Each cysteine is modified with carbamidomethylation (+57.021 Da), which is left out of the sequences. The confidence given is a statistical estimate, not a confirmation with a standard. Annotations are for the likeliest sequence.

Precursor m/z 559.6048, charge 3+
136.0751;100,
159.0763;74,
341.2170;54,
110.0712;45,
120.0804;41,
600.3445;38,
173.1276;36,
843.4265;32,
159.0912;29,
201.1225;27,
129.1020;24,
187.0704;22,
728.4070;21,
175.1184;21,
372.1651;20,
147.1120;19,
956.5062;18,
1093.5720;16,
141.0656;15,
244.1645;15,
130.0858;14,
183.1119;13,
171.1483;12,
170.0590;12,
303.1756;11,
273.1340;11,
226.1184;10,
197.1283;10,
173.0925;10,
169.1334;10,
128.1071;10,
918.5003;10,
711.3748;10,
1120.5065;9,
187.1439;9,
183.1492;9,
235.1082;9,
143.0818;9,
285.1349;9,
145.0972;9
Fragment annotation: immonium H at 110.07; immonium F at 120.08; immonium Y at 136.08; a(2) at 159.08; int SL-CO at 173.13; y(1) at 175.12; int SL-H2O at 183.11; b(2) at 187.07; int SL at 201.12; int QP at 226.12; int AY at 235.11; int FH at 285.13; y(2) at 303.18; int SFH at 372.17; y(5) at 600.34; y(6)-NH3 at 711.37; y(6) at 728.41; y(7) at 843.43; y(8) at 956.51; y(9) at 1093.57
Potential peptides: {"DAYSFHIDQPSLQR": 0.99}
Modified residues: none | Precursor mass error: -1.7 ppm | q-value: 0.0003 | Residues the ladder does not order: D1-A2, Y3-F5, P10-L12

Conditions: Protein cleavage by trypsin. The instrument used was Q Exactive. Fragments with a clear isotope pattern were recalculated as singly charged ions.